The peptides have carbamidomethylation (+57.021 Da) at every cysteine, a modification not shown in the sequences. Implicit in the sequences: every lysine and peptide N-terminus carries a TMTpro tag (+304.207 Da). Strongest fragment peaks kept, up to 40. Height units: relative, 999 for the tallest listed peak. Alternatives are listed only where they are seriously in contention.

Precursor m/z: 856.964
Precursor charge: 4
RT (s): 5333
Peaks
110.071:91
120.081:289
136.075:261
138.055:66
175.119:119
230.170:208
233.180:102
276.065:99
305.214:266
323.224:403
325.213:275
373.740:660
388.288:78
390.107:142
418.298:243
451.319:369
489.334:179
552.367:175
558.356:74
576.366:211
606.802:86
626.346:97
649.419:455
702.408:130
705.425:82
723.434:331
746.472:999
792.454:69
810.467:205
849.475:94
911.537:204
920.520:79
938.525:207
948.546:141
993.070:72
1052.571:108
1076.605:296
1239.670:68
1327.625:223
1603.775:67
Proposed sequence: IASFSQNCDIYPGKDFVQPPTK
Certainty: 99%
Modifications: only the fixed ones; Monoisotopic mass: 3423.8318 Da; Explained intensity: 81%; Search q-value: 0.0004; Protein match: Kininogen-1 (KNG1, P01042); Residues: 241-262; Species: Homo sapiens; Residues the ladder does not order: C8-D9, P12-Q18
Labelled peaks: 120.081 imm. F, 136.075 imm. Y, 276.065 int CD, 305.214 whole tag, 325.213 y3^2+, 373.740 y4^2+, 390.107 int NCD, 418.298 b1, 451.319 y1, 489.334 b2, 552.367 y2, 558.356 b3-18, 576.366 b3, 649.419 y3, 702.408 int PGKD, 705.425 b4-18, 723.434 b4, 746.472 y4, 792.454 b5-18, 810.467 b5, 849.475 int PGKDF, 911.537 y11^2+, 920.520 b6-18, 938.525 b6, 948.546 int PGKDFV, 993.070 y12^2+, 1052.571 b7, 1327.625 b9, 1603.775 b11

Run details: Sample species: Homo sapiens. Enzyme used for proteolysis: trypsin. Instrument: Orbitrap Exploris 480 (fragmentation by HCD).